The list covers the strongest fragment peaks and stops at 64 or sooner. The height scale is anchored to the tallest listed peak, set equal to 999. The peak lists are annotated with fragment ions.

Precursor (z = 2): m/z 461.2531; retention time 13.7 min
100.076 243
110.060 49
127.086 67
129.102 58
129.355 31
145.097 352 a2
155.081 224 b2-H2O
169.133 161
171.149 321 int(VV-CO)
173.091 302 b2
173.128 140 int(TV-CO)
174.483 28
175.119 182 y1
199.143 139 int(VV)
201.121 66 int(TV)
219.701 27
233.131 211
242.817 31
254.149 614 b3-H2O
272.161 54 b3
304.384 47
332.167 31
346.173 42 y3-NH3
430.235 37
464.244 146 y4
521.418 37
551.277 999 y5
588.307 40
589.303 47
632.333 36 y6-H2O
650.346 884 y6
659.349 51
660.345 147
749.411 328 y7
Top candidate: ATVVSTSTR
ID confidence: very strong
Modified residues: none
Chemical formula: C37H68N12O15
Mass error: -1.2 ppm
Share of listed intensity explained: 78%
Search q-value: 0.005
Source protein: Aconitase/3-isopropylmalate dehydratase large subunit alpha/beta/alpha domain-containing protein (PCOR1329_LOCUS37197, A0ABN9TAE3)
Protein positions: 416-424
Observed mass: 920.492 Da

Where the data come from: The sample comes from Prorocentrum donghaiense. Trypsin digestion, Strata-X C18 desalting, high-pH reversed-phase fractionation into 10 fractions, each analysed twice by nano-LC-MS/MS on a Q Exactive HF, data-dependent top-30 acquisition, label-free. The sample: material: cells (field phytoplankton); setting: coastal sea, dinoflagellate bloom area; extract: tryptic peptides, high-pH reversed-phase fraction. For digestion, trypsin was used. Acquisition details: instrument Q Exactive HF, fragmentation HCD.